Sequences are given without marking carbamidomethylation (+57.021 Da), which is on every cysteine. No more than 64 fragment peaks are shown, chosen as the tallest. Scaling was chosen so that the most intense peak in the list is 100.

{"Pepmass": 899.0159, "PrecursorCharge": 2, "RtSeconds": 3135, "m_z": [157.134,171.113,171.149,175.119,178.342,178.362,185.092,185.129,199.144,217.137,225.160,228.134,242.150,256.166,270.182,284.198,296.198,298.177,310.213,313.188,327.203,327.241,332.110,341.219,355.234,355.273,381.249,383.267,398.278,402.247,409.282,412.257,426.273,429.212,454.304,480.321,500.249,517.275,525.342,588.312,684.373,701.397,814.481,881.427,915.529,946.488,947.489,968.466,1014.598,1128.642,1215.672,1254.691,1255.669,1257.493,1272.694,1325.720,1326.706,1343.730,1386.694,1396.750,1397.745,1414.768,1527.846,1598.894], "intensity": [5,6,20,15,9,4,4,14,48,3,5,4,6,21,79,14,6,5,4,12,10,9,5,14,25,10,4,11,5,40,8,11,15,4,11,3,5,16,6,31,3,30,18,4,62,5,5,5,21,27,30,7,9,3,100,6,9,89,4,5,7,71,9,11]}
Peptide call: VVALAAGSNVTLLADQVR
Conf.: almost certain
Modified residues: none
Chemical formula: C78H137N23O25
Calculated mass: 1796.0156 Da
Precursor error: +0.9 ppm
Bonds covered: 15 of 17
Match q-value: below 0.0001
Observed mass: 1796.017 Da
Fragment ions: int AL-CO at 157.134 | int VA at 171.113 | a2 at 171.149 | y1 at 175.119 | int AL at 185.129 | b2 at 199.144 | int QV at 228.134 | int ALA at 256.166 | b3 at 270.182 | int VAL at 284.198 | int LAAG at 313.188 | int ALAA at 327.203 | int VALA at 355.234 | a4 at 355.273 | b4 at 383.267 | y3 at 402.247 | b5 at 454.304 | y4-NH3 at 500.249 | y4 at 517.275 | b6 at 525.342 | y5 at 588.312 | y6-NH3 at 684.373 | y6 at 701.397 | y7 at 814.481 | y8 at 915.529 | y9 at 1014.598 | y10 at 1128.642 | y11 at 1215.672 | y12-H2O at 1254.691 | y12-NH3 at 1255.669 | y12 at 1272.694 | y13-H2O at 1325.720 | y13-NH3 at 1326.706 | y13 at 1343.730 | y14-H2O at 1396.750 | y14-NH3 at 1397.745 | y14 at 1414.768 | y15 at 1527.846 | y16 at 1598.894

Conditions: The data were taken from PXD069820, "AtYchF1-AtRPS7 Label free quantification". The biological source of the sample is Arabidopsis thaliana. Sample conditions: material: whole seedlings; time: 11 days old. enzyme=trypsin. The mass spectrometer used was Orbitrap Fusion Lumos, with HCD as the fragmentation method.